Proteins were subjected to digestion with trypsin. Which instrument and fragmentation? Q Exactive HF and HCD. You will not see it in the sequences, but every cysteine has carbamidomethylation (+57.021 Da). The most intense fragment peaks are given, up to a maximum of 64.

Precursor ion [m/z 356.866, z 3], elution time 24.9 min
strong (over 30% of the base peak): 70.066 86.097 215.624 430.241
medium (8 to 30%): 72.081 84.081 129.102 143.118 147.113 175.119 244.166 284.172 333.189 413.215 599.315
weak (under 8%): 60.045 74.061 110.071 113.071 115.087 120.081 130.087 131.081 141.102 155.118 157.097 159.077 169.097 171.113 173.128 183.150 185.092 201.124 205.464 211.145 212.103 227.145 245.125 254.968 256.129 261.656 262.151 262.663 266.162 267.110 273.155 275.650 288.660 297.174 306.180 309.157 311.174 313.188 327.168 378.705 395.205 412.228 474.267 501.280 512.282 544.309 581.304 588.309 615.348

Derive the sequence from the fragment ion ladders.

The uncharged mass of the precursor at m/z 356.866 (3+) is 1067.576 Da.

y series, read from the C-terminus, beginning at water plus a proton (19.018):
y1 175.119: +156.101 = R
y2 262.151: +87.032 = S
y3 333.189: +71.038 = A
y4 430.241: +97.052 = P
y5 501.280: +71.039 = A
y6 588.309: +87.029 = S
From the final y ion to the full peptide (MH+): 480.27 = a gap of unknown composition

b series, N-terminal end first, starting from the mass of a proton (1.007):
b2 185.092: +184.085 = possibly P + S (order not shown)
b3 313.188: +128.096 = K

From b 313.188, y 588.309 and the neutral mass: 168.09 = possibly A + P (order not shown)

These steps get as far as [184.085 Da]K[168.09 Da]SAPASR, leaving the gaps open.

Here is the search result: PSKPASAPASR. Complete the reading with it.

- PS: calculated 184.085, observed 184.085
- PA: calculated 168.090, observed 168.09
The peptide's calculated mass is 1067.572 Da.

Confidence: confident
Fragment matches:
175.119  y1
262.151  y2
333.189  y3
430.241  y4
215.624  y4²⁺
501.280  y5
588.309  y6
378.705  y8²⁺
185.092  b2
313.188  b3
157.097  b3²⁺
245.125  y2-NH3
412.228  y4-H2O
413.215  y4-NH3
275.650  b6-H2O²⁺
311.174  b7-H2O²⁺
131.081  int(AS-CO)
141.102  int(PA-CO)
159.077  int(AS)
169.097  int(PA)
256.129  int(PAS)
327.168  int(PASA)
60.045  immonium S
70.066  immonium P
84.081  immonium K-NH3